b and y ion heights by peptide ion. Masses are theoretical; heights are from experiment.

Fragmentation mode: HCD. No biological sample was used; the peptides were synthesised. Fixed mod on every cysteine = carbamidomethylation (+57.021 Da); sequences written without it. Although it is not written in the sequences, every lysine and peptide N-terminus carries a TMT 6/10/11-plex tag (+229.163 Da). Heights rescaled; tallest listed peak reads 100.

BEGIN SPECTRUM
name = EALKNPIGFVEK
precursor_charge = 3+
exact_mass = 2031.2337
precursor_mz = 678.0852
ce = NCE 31
      m/z Abundance     label
   376.28        29        y1
   450.80        14      b4^2
   505.32        29        y2
   507.82        71      b5^2
   556.35        29      b6^2
   604.39        14        y3
   612.89       100      b7^2
   641.40        29      b8^2
   714.93        43      b9^2
   751.46        14        y4
   764.47        29     b10^2
   808.48        86        y5
   828.99        14     b11^2
   837.52        14     y11^2
  1018.61        29        y7
END SPECTRUM

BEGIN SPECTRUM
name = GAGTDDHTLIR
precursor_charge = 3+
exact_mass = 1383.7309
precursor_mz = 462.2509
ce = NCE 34
      m/z Abundance     label
   175.12        38        y1
   287.19         5        b1
   288.20        14        y2
   320.20        28      y5^2
   358.23        10        b2
   377.71        22      y6^2
   401.29        42        y3
   415.25        18        b3
   435.23         3      y7^2
   442.21        21      b7^2
   485.75         1      y8^2
   492.73        16      b8^2
   502.33       100        y4
   514.26         3      y9^2
   516.30        11        b4
   549.27         3      b9^2
   549.78         4     y10^2
   605.82         2     b10^2
   631.32        44        b5
   639.39        12        y5
   746.35        61        b6
   754.42         4        y6
   869.45         3        y7
  1027.52         1        y9
END SPECTRUM

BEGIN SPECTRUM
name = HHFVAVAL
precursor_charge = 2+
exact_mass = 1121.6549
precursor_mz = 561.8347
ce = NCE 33
      m/z Abundance     label
   132.10         2        y1
   203.14         6        y2
   367.23         3        b1
   375.72        44      b4^2
   411.23       100      b5^2
   460.77        15      b6^2
   496.29         5      b7^2
   504.29        10        b2
   651.36         4        b3
   750.42         4        b4
   821.46         5        b5
   920.53         1        b6
END SPECTRUM

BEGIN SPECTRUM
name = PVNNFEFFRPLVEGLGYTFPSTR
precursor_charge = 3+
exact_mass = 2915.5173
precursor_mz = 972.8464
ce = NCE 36
      m/z Abundance     label
   175.12        37        y1
   276.17         3        y2
   426.29        14        b2
   460.25        23        y4
   540.33        12        b3
   607.32        12        y5
   654.38        17        b4
   690.87        31      b9^2
   708.37         6        y6
   801.45        18        b5
   845.47         7     b12^2
   909.99         9     b13^2
   928.45        18        y8
   930.49        37        b6
   938.50        11     b14^2
   994.03        16     y17^2
  1023.55        16     b16^2
  1041.54         6        y9
  1058.55         6     y18^2
  1077.56        21        b7
  1098.56        32       y10
  1105.09         9     b17^2
  1132.08         8     y19^2
  1155.61        15     b18^2
  1189.10        12     y20^2
  1224.63        11        b8
  1227.60        20       y11
  1229.14        11     b19^2
  1246.12        15     y21^2
  1295.66         7     y22^2
  1326.67        11       y12
  1371.71        16     b22^2
  1380.73       100        b9
  1536.81        36       y14
END SPECTRUM

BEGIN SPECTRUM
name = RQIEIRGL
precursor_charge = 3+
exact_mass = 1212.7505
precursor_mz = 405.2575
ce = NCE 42
      m/z Abundance     label
   132.10        25        y1
   189.12        14        y2
   193.64        33      b1^2
   257.67        21      b2^2
   314.21        20      b3^2
   345.22        73        y3
   378.73       100      b4^2
   386.27        69        b1
   435.27        15      b5^2
   458.31        74        y4
   514.33         5        b2
   587.35        68        y5
   700.44        15        y6
   756.46        14        b4
   828.49        11        y7
END SPECTRUM

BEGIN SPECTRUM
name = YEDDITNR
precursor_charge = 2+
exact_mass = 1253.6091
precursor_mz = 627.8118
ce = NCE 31
      m/z Abundance     label
   175.12        41        y1
   393.23        12        b1
   503.29        76        y4
   522.28        12        b2
   618.32        53        y5
   637.30        47        b3
   733.35        12        y6
   752.33       100        b4
   862.39        12        y7
   865.41        29        b5
   966.46        18        b6
  1080.50        24        b7
END SPECTRUM

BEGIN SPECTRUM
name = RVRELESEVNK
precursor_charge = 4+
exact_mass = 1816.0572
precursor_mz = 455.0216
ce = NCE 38
      m/z Abundance     label
   193.64         2      b1^2
   245.66         1      y2^2
   257.50         3      b4^3
   295.20         1      y3^2
   321.22         6      b3^2
   338.21        17      b6^3
   367.22        14      b7^3
   376.28        48        y1
   385.75         4      b4^2
   410.23        30      b8^3
   442.29         4      b5^2
   443.26         2      b9^3
   481.27         2     b10^3
   490.32       100        y2
   506.81        22      b6^2
   524.30         1      y7^2
   550.32        22      b7^2
   589.39        11        y3
   614.85        99      b8^2
   664.38         5      b9^2
END SPECTRUM